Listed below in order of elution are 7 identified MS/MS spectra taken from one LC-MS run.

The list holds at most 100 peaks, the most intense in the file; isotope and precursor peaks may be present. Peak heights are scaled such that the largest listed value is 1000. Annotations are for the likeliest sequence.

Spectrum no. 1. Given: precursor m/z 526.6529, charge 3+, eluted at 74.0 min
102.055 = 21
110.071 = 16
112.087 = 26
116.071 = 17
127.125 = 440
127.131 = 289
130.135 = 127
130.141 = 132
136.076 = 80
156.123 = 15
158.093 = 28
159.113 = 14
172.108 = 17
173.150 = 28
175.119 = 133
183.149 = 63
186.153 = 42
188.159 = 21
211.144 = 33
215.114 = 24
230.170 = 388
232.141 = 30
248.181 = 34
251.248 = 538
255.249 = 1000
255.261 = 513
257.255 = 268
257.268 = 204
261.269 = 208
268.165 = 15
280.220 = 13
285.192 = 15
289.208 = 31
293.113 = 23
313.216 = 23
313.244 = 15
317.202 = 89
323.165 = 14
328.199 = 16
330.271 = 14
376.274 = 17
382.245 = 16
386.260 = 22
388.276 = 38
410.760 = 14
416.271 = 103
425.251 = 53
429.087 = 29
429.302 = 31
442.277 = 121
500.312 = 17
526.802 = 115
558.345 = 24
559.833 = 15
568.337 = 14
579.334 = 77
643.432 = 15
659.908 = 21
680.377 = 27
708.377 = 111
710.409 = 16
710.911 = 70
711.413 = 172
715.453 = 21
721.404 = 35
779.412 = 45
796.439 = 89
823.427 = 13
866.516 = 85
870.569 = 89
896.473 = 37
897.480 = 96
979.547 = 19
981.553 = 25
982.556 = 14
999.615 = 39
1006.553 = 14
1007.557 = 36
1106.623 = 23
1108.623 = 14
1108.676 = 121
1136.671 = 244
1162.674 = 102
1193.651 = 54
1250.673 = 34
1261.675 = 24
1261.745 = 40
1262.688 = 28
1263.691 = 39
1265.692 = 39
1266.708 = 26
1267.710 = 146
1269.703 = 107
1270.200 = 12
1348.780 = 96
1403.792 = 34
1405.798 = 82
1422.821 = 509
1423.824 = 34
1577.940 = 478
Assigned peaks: 175.119 [y1+], 232.141 [y2+], 442.277 [y4+], 870.569 [y6+], 999.615 [y7+], 500.312 [y7++], 1162.674 [y8+], 1261.745 [y9+], 317.202 [b1+], 416.271 [b2+], 579.334 [b3+], 708.377 [b4+], 779.412 [b5+], 1136.671 [b6+], 158.093 [y1-NH3+], 215.114 [y2-NH3+], 328.199 [y3-NH3+], 425.251 [y4-NH3+], 559.833 [b6-H2O++], 289.208 [a1+], 388.276 [a2+], 680.377 [a4+], 1108.676 [a6+], 1577.940 [prec+], 102.055 [imm E], 112.087 [imm R-NH3], 136.076 [imm Y], 230.170 [tag ion], 127.125 [tag reporter], 127.131 [tag reporter], 130.135 [tag reporter], 130.141 [tag reporter]
Interpretation: (tmt)-SVYEAK(tmt)PLGR - very high
Chemical formula: C66[13C]8H122N16[15N]2O19 | Taxon: Cyprinodon variegatus | Neutral mass: 1576.937 Da | Stretches of unproven order: P7-L8

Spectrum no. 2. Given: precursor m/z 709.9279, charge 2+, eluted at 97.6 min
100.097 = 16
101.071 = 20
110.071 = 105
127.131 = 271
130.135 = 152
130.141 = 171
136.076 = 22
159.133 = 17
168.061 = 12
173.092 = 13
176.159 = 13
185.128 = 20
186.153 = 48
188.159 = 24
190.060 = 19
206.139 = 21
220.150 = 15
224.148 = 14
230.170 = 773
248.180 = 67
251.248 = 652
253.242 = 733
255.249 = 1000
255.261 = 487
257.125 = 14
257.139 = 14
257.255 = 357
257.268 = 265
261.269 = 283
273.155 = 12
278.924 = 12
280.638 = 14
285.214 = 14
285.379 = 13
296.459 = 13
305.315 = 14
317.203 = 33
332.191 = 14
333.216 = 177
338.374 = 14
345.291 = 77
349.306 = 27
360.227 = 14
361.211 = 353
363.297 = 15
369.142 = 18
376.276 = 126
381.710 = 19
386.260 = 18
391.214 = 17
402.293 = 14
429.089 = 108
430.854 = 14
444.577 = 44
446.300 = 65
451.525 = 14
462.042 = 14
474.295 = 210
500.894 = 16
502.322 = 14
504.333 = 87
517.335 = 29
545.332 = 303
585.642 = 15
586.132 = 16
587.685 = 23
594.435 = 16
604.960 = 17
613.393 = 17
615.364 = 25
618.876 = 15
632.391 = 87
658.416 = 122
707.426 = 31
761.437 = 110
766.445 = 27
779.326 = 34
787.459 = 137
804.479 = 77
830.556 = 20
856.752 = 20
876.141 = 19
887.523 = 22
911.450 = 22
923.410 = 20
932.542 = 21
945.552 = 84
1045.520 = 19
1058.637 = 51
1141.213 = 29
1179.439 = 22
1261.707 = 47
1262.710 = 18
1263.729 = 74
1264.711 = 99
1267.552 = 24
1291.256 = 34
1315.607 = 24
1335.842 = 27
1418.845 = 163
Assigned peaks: 376.276 [y1+], 504.333 [y2+], 632.391 [y3+], 761.437 [y4+], 945.552 [y6+], 1058.637 [y7+], 361.211 [b1+], 474.295 [b2+], 545.332 [b3+], 658.416 [b4+], 787.459 [b5+], 615.364 [y3-NH3+], 333.216 [a1+], 446.300 [a2+], 517.335 [a3+], 1418.845 [prec+], 101.071 [imm Q], 230.170 [tag ion], 127.131 [tag reporter], 130.135 [tag reporter], 130.141 [tag reporter]
Interpretation: (tmt)-MIAIEQQK(tmt) - very high
Chemical formula: C57[13C]8H113N13[15N]2O17S | Taxon: Cyprinodon variegatus | Neutral mass: 1417.841 Da | Stretches of unproven order: none

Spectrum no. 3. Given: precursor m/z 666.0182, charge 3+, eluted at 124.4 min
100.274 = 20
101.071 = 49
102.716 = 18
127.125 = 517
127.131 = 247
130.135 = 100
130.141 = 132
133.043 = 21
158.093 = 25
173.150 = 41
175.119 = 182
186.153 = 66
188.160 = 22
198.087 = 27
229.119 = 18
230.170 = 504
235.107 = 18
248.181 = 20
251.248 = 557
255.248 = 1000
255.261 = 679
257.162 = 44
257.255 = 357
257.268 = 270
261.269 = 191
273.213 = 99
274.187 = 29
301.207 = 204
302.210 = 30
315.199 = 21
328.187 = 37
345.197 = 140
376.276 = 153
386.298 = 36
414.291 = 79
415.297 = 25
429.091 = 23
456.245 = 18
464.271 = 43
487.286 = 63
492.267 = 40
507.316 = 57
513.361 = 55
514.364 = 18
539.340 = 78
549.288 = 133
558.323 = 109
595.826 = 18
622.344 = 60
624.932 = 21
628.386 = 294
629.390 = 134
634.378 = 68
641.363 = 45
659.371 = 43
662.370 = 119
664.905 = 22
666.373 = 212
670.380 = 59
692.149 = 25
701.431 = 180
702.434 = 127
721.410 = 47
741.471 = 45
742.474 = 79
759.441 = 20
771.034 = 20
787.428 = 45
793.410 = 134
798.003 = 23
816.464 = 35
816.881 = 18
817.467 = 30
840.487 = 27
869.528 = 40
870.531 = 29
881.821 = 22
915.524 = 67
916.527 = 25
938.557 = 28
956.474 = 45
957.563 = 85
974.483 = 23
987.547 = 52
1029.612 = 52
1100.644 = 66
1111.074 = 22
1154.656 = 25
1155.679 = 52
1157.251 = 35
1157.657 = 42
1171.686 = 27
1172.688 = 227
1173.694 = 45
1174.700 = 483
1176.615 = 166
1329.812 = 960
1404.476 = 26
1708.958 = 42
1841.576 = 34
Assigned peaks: 376.276 [y1+], 507.316 [y2+], 622.344 [y3+], 721.410 [y4+], 301.207 [b1+], 487.286 [b2+], 558.323 [b3+], 659.371 [b4+], 787.428 [b5+], 641.363 [b4-H2O+], 273.213 [a1+], 101.071 [imm Q], 133.043 [imm C(cam)], 230.170 [tag ion], 127.125 [tag reporter], 127.131 [tag reporter], 130.135 [tag reporter], 130.141 [tag reporter], 302.210 [b1+ 13C]
Interpretation: (tmt)-AWATQNC(cam)TLVDMK(tmt) - high
Chemical formula: C81[13C]8H144N20[15N]2O25S2 | Taxon: Cyprinodon variegatus | Neutral mass: 1995.033 Da | Stretches of unproven order: N6-L9
Apparently also in the isolation window: (tmt)-DFGLMYK(tmt), charge 2, m/z 666.38; its peaks: 492.267 [b2+], 539.340 [y2+], 549.288 [b3+], 662.370 [b4+], 670.380 [y3+], 793.410 [b5+], 840.487 [y5+], 956.474 [b6+], 987.547 [y6+]

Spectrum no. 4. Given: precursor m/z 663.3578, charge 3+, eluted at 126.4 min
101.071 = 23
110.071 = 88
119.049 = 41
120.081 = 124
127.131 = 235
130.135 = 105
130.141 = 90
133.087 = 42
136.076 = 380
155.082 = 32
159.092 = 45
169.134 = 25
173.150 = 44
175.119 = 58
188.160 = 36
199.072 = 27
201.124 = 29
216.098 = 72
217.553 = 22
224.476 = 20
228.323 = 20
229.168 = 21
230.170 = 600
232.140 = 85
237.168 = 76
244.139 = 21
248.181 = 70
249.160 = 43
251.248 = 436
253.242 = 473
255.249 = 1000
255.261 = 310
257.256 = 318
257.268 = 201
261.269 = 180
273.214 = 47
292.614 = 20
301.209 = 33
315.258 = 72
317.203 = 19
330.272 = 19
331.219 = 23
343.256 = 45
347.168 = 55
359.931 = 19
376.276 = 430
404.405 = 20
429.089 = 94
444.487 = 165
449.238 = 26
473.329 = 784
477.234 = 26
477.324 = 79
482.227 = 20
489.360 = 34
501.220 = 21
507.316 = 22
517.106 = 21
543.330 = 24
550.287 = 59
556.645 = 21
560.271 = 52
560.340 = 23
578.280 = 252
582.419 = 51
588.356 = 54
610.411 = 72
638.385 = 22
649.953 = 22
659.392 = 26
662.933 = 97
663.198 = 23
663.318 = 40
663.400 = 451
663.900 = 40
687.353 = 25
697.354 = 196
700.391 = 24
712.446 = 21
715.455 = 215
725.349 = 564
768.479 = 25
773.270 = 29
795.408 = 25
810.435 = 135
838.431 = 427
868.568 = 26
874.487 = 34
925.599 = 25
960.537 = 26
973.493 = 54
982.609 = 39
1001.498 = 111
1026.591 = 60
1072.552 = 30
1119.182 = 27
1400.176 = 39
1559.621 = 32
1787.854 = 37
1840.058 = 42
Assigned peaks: 376.276 [y1+], 473.329 [y2+], 237.168 [y2++], 588.356 [y3+], 659.392 [y4+], 874.487 [y6+], 317.203 [b1+], 477.234 [b2+], 578.280 [b3+], 725.349 [b4+], 838.431 [b5+], 1001.498 [b6+], 560.271 [b3-H2O+], 449.238 [a2+], 550.287 [a3+], 697.354 [a4+], 810.435 [a5+], 101.071 [imm Q], 120.081 [imm F], 136.076 [imm Y], 230.170 [tag ion], 127.131 [tag reporter], 130.135 [tag reporter], 130.141 [tag reporter]
Interpretation: (tmt)-SC(cam)TFIYLSQADPK(tmt) - very high
Chemical formula: C84[13C]8H144N18[15N]2O26S | Taxon: Cyprinodon variegatus | Neutral mass: 1987.052 Da | Stretches of unproven order: S8-Q9

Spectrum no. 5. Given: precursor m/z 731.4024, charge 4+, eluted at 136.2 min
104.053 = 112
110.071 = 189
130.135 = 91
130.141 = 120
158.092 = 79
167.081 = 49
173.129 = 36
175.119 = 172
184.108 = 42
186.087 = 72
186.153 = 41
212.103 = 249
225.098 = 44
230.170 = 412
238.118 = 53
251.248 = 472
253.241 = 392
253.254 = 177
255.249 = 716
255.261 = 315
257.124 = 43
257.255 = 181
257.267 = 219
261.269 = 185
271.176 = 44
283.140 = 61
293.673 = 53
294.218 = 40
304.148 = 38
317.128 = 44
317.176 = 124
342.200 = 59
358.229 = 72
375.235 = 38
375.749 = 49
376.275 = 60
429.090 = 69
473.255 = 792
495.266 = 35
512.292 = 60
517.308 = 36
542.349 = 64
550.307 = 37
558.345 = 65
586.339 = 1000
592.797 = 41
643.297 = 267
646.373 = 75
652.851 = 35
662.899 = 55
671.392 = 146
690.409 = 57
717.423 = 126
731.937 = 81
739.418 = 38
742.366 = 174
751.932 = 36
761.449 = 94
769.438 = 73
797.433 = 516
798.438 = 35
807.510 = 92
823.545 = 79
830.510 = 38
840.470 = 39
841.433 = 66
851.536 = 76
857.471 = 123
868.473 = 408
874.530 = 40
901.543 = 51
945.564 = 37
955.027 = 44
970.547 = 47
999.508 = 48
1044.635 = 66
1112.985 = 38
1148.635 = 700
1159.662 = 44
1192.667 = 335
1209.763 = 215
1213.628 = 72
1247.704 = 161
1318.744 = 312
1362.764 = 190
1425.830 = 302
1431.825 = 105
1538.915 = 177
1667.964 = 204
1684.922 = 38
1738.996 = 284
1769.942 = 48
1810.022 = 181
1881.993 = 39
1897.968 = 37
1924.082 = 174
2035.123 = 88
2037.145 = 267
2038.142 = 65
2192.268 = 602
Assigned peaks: 175.119 [y1+], 375.235 [y3+], 512.292 [y4+], 739.418 [y6+], 1209.763 [y8+], 662.899 [y9++], 1425.830 [y10+], 1538.915 [y11+], 1667.964 [y12+], 1738.996 [y13+], 1810.022 [y14+], 1924.082 [y15+], 358.229 [b1+], 473.255 [b2+], 586.339 [b3+], 797.433 [b5+], 868.473 [b6+], 999.508 [b7+], 158.092 [y1-NH3+], 271.176 [y2-NH3+], 495.266 [y4-NH3+], 761.449 [y11-NH3++], 558.345 [a3+], 769.438 [a5+], 257.124 [NAA internal], 283.140 [PNA internal], 317.128 [NAM internal], 104.053 [imm M], 110.071 [imm H], 230.170 [tag ion], 130.135 [tag reporter], 130.141 [tag reporter], 798.438 [b5+ 13C]
Interpretation: (tmt)-QDLPNAMNAAELTDK(tmt)LNLHSLR - very high
Chemical formula: C120[13C]8H214N34[15N]2O39S | Taxon: Cyprinodon variegatus | Neutral mass: 2921.580 Da | Stretches of unproven order: P4-N5, K15-L16, N17-L18, S20-L21
Apparently also in the isolation window: (tmt)-AIQEWLQDHVVPGC(cam)PGR, charge 3, m/z 731.05; its peaks: 542.349 [b3+], 643.297 [y6+], 671.392 [b4+], 742.366 [y7+], 841.433 [y8+], 857.471 [b5+]

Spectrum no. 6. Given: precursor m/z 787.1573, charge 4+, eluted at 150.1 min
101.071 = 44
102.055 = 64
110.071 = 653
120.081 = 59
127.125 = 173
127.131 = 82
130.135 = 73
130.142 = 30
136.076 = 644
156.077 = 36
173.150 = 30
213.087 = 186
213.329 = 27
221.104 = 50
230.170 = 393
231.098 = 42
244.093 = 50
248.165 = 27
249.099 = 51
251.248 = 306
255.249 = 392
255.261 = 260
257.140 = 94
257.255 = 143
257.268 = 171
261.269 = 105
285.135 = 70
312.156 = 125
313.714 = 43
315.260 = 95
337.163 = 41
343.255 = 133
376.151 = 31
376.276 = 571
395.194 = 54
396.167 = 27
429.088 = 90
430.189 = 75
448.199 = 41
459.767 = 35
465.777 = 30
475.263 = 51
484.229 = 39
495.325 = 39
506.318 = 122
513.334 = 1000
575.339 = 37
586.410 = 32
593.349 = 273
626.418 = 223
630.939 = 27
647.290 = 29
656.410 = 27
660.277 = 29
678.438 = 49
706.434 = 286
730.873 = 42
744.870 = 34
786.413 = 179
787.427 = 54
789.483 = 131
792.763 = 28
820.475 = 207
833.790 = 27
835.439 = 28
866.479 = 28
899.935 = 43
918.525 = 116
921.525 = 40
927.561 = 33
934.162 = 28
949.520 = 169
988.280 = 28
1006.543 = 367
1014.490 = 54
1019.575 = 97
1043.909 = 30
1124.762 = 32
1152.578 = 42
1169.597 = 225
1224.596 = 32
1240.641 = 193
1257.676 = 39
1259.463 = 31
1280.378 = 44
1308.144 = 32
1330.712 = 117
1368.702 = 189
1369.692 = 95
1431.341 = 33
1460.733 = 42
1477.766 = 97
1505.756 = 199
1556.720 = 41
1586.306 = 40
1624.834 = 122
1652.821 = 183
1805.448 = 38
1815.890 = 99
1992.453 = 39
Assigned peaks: 376.276 [y1+], 513.334 [y2+], 626.418 [y3+], 313.714 [y3++], 789.483 [y4+], 918.525 [y5+], 459.767 [y5++], 1019.575 [y6+], 1330.712 [y9+], 343.255 [b1+], 506.318 [b2+], 593.349 [b3+], 706.434 [b4+], 820.475 [b5+], 949.520 [b6+], 1006.543 [b7+], 1169.597 [b8+], 1240.641 [b9+], 1368.702 [b10+], 1505.756 [b11+], 1652.821 [b12+], 1815.890 [b13+], 1014.490 [b15++], 495.325 [y2-H2O+], 575.339 [b3-H2O+], 1152.578 [b8-NH3+], 744.870 [b11-NH3++], 899.935 [b13-NH3++], 1308.144 [b20-H2O++], 315.260 [a1+], 678.438 [a4+], 921.525 [a6+], 1477.766 [a11+], 1624.834 [a12+], 213.087 [PD internal], 231.098 [TE internal], 244.093 [NE internal], 257.140 [HF-CO internal], 285.135 [HF internal], 312.156 [PDV internal], 337.163 [AQH internal], 376.151 [YPD internal], 448.199 [HFY internal], 484.229 [AQHF internal], 101.071 [imm Q], 102.055 [imm E], 110.071 [imm H], 120.081 [imm F], 136.076 [imm Y], 230.170 [tag ion], 127.125 [tag reporter], 127.131 [tag reporter], 130.135 [tag reporter], 130.142 [tag reporter]
Interpretation: (tmt)-IYSLNEGYAQHFYPDVTEYLHK(tmt) - very high
Chemical formula: C142[13C]8H215N31[15N]2O41 | Neutral mass: 3144.600 Da | Stretches of unproven order: P14-D15

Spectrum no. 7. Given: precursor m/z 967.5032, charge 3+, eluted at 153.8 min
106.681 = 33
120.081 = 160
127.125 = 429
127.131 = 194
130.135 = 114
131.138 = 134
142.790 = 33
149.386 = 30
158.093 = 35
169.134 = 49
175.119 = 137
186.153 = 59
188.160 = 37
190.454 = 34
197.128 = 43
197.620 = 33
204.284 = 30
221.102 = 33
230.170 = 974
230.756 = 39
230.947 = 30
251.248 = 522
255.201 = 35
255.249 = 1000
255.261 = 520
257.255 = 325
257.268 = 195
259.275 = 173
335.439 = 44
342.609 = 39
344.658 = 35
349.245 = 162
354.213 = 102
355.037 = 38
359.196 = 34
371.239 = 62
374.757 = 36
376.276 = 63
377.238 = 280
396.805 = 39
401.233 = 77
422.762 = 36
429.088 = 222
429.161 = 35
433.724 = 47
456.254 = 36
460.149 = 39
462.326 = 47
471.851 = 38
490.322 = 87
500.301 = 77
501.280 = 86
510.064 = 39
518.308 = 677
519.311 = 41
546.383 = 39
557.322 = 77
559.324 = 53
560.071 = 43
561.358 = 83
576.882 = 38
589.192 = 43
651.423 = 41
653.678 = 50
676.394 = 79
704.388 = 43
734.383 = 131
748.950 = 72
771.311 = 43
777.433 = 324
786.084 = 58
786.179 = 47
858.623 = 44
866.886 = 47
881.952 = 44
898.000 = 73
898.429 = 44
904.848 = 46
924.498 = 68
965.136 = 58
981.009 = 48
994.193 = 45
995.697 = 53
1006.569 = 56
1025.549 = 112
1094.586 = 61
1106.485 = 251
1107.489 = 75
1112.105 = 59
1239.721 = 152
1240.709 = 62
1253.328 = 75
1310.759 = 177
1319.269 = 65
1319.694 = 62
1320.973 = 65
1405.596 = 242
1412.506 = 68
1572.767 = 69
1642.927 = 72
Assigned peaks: 175.119 [y1+], 371.239 [y3+], 518.308 [y4+], 734.383 [y6+], 1106.485 [y9+], 1405.596 [y12+], 377.238 [b1+], 490.322 [b2+], 561.358 [b3+], 777.433 [b5+], 924.498 [b6+], 1025.549 [b7+], 898.000 [b12++], 158.093 [y1-NH3+], 354.213 [y3-NH3+], 500.301 [y4-H2O+], 501.280 [y4-NH3+], 349.245 [a1+], 462.326 [a2+], 429.161 [PDTD internal], 460.149 [PSDC(cam) internal], 120.081 [imm F], 230.170 [tag ion], 127.125 [tag reporter], 127.131 [tag reporter], 130.135 [tag reporter], 131.138 [tag reporter], 519.311 [y4+ 13C], 1107.489 [y9+ 13C]
Interpretation: (tmt)-FIATDFTLK(tmt)PSDC(cam)PDTDFPVR - very high
Chemical formula: C126[13C]8H204N28[15N]2O39S | Taxon: Cyprinodon variegatus | Neutral mass: 2899.488 Da | Stretches of unproven order: T4-D5, L8-K9, P10-D12, C13-D15, T16-D17, P19-V20

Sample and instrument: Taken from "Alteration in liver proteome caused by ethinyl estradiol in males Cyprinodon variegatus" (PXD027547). Sampled organism(s): Cyprinodon variegatus. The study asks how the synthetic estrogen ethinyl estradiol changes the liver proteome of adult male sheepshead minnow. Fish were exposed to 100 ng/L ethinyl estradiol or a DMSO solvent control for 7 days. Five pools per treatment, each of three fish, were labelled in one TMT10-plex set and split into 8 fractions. Recorded for this sample: run type: fraction series; material: liver; sex: male; TMT mix: 5 ethinyl estradiol 100 ng/L pools and 5 solvent control (DMSO) pools; time: 7 days exposure. The sample was digested using trypsin. The data come from LTQ Orbitrap Elite.